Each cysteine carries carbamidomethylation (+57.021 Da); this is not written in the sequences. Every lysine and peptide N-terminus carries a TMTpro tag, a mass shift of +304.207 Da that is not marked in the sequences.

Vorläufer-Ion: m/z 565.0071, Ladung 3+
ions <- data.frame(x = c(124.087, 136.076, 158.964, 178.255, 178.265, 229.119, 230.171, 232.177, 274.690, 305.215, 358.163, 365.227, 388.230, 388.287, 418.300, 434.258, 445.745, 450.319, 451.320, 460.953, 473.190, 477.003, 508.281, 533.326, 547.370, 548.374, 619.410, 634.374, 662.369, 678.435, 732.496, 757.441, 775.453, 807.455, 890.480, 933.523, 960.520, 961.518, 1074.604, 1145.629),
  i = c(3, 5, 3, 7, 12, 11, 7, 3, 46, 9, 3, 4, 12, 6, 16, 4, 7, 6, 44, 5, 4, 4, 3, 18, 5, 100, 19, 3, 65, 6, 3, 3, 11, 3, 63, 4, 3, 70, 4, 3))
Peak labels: y1 = 451.320; y2 = 548.374; y2 2+ = 274.690; y3 = 619.410; y4 = 732.496; b1 = 418.300; b2 = 533.326; b3 = 662.369; b4 = 775.453; b5 = 890.480; b6 = 961.518; b7 = 1074.604; b8 = 1145.629; b4-H2O = 757.441; a3 = 634.374; a6 = 933.523; internal LD = 229.119; internal DEL = 358.163; internal DELD = 473.190; whole tag = 305.215
Top hit: IDELDAIAPK
Confidence: high, 99%
Mods: only the fixed ones
Theoretical neutral mass: 1691.9955 Da
Mass error: +2.4 ppm
Intensity explained: 83%
Backbone bonds with an ion: 9 of 9
Measured neutral mass: 1691.999 Da
Residues the ladder does not order: none

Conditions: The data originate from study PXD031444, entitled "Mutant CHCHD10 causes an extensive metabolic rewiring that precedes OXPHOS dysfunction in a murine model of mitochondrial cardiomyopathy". The biological source of the sample is Mus musculus. The sample: material: heart. The sample was digested using trypsin. Fragmentation was carried out by HCD, with Orbitrap Fusion Lumos as the instrument.